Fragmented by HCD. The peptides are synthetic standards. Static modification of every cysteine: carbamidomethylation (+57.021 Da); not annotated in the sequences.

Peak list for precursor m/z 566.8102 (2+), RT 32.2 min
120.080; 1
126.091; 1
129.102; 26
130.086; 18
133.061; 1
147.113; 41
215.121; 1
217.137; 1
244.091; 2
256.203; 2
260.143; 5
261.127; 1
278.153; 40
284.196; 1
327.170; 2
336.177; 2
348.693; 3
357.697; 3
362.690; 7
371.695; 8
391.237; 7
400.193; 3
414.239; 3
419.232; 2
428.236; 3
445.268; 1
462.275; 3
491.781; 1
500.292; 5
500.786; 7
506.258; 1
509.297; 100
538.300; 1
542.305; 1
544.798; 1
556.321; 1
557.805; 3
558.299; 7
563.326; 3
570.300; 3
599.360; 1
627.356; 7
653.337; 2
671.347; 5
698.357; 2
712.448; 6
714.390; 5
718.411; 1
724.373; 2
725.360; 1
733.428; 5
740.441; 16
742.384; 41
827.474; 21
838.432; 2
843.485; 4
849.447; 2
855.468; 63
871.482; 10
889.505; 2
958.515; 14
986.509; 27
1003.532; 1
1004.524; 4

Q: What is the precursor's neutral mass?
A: In daltons, 1131.606, from (m/z − 1.00728) × 2.

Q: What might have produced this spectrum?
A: DQRGLTALMK
ID confidence: 0.99

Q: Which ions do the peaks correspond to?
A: 129.10 y1-H2O | 130.09 y1-NH3 | 147.11 y1 | 244.09 b2 | 260.14 y2-H2O | 261.13 y2-NH3 | 278.15 y2 | 327.17 b6-H2O(2+) | 336.18 b6(2+) | 362.69 b7-H2O(2+) | 371.70 b7(2+) | 391.24 y3 | 400.19 b3 | 419.23 b8-H2O(2+) | 428.24 b8(2+) | 445.27 y8(2+) | 462.28 y4 | 500.29 y9-H2O(2+) | 500.79 y9-NH3(2+) | 509.30 y9(2+) | 542.31 a5 | 557.81 precursor-H2O(2+) | 558.30 precursor-NH3(2+) | 563.33 y5 | 570.30 b5 | 653.34 b6-H2O | 671.35 b6 | 714.39 a7 | 724.37 b7-H2O | 725.36 b7-NH3 | 733.43 y7 | 742.38 b7 | 827.47 a8 | 855.47 b8 | 958.52 a9 | 986.51 b9

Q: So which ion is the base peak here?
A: The signal at m/z 509.297 corresponds to y9(2+), namely the last 9 residues (QRGLTALMK), charge 2+.

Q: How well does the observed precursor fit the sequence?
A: Compared with the calculated m/z (566.8108), the error amounts to -1.0 ppm.

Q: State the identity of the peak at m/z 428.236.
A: The peak at m/z 428.236 is assigned to b8(2+), which represents the first 8 residues (DQRGLTAL), charge 2+.

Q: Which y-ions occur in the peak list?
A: y1, y2, y3, y4, y5, y7, y8 and y9.